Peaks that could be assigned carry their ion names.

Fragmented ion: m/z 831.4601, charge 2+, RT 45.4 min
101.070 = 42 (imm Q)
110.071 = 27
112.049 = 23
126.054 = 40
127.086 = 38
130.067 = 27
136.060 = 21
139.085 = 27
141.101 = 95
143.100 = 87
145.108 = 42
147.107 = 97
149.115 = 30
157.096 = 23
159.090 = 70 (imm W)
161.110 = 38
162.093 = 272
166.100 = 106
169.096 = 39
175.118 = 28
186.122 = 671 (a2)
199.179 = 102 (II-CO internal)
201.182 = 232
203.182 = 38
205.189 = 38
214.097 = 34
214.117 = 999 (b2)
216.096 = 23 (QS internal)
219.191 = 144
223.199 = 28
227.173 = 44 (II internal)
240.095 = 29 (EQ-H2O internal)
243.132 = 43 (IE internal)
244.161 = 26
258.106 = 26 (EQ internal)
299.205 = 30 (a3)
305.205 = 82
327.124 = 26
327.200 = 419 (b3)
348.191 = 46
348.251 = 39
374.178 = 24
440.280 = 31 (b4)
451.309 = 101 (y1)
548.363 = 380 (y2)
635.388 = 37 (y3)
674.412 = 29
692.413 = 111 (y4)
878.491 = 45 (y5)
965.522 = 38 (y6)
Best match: NVIIEQSWGSPK[+304.2054] (99%)
Modifications: an iTRAQ 8-plex tag on K12; Molecular formula: C68[13C]7H120N19[15N]O22; Intensity explained: 64%; Bond coverage: 9 of 11; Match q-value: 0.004

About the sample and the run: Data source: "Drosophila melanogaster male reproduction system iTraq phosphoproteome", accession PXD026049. The sample was obtained from Drosophila melanogaster. Male reproductive systems (testis, accessory gland, ejaculatory duct and bulb) dissected; proteins extracted, digested, iTRAQ-labelled, phosphopeptides enriched with TiO2; LC-MS/MS on Q Exactive HF. The sample: material: male reproductive system (testis, accessory gland, ejaculatory duct, ejaculatory bulb); extract: TiO2 phosphopeptide enrichment; mixed conditions: Wolbachia wMel-infected and uninfected males, 3 replicates each. The proteins had been digested by trypsin. Recorded with HCD fragmentation (instrument: Q Exactive HF).